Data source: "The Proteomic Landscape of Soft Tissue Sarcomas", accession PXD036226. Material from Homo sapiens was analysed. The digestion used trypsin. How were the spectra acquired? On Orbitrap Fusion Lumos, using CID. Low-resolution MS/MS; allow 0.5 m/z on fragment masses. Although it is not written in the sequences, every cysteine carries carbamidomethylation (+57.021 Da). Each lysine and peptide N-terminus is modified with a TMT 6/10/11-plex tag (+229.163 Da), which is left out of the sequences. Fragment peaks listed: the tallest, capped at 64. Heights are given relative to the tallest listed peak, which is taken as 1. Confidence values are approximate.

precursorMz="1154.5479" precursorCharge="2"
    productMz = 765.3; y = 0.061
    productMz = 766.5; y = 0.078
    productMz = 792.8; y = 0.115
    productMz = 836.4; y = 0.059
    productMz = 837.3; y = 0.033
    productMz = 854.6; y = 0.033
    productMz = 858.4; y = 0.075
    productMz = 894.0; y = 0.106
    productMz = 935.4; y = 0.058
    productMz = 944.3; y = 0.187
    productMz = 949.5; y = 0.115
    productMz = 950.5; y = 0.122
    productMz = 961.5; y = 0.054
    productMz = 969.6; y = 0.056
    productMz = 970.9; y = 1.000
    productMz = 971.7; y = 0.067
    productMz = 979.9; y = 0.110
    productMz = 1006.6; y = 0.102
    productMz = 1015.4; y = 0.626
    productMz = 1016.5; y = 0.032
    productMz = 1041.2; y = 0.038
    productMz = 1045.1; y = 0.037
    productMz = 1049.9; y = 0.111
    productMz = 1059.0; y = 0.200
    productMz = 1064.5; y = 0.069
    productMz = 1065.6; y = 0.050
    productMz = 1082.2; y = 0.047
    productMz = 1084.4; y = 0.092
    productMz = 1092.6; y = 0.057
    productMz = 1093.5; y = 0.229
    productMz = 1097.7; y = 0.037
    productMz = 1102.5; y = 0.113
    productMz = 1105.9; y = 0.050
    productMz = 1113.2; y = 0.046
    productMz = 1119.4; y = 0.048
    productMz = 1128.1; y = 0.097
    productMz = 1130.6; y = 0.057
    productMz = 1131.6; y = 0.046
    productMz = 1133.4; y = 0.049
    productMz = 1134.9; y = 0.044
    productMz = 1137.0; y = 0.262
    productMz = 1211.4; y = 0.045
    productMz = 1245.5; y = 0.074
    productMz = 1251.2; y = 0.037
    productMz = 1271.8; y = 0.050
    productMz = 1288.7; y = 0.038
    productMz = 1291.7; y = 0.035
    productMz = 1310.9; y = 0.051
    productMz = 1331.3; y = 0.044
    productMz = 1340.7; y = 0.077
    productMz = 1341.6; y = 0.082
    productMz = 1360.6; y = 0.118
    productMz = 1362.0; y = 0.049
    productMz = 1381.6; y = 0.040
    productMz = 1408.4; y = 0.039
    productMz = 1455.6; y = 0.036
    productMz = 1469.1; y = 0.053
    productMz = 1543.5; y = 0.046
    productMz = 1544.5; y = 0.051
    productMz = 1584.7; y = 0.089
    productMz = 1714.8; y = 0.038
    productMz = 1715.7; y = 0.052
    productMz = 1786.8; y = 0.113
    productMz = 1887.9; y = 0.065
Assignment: LCYVALDFENEMATAASSS
Confidence in the match: 0.90
PTMs: only the fixed ones | Formula: C96[13C]4H155N22[15N]O35S2 | Calculated mass: 2307.0602 Da | Mass error: +9.1 ppm | Matched intensity: 13%
Peak annotations: 1543.5 y15; 765.3 b4; 949.5 b6; 1064.5 b7; 1211.4 b8; 1340.7 b9; 1714.8 b12; 950.5 y10-18; 1341.6 y13-18; 1455.6 y14-17; 1065.6 b7 isotope; 1544.5 y15 isotope